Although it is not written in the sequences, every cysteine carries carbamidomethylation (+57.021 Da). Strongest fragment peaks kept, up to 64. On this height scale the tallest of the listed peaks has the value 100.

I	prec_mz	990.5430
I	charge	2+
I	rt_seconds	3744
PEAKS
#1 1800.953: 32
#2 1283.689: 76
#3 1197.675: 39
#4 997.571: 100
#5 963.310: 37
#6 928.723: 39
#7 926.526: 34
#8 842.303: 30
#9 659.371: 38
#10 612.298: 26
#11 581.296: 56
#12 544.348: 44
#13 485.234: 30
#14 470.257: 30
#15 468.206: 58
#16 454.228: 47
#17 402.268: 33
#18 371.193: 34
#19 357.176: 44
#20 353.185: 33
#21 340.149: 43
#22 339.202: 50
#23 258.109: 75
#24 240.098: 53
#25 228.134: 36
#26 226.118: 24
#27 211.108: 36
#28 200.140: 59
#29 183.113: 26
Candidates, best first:
1) QVEQLVTANPQIDAAALAK (high, 99%)
Mods: none
Molecular formula: C86H146N24O29
Calculated mass: 1979.0688 Da
Error: +1.4 ppm
Backbone bonds with an ion: 9 of 18
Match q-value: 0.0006
Peaks accounted for: 402.268 = y4, 544.348 = y6, 659.371 = y7, 997.571 = y10, 1283.689 = y13, 926.526 = y18²⁺, 228.134 = b2, 357.176 = b3, 485.234 = b4, 211.108 = b2-NH3, 340.149 = b3-NH3, 468.206 = b4-NH3, 581.296 = b5-NH3, 200.140 = a2, 226.118 = internal PQ, 240.098 = internal EQ-H2O, 258.109 = internal EQ, 339.202 = internal PQI, 371.193 = internal EQL, 454.228 = internal PQID, 470.257 = internal VEQL

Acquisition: The protease used was trypsin. The peptide ions were fragmented by HCD; the mass spectrometer was Q Exactive.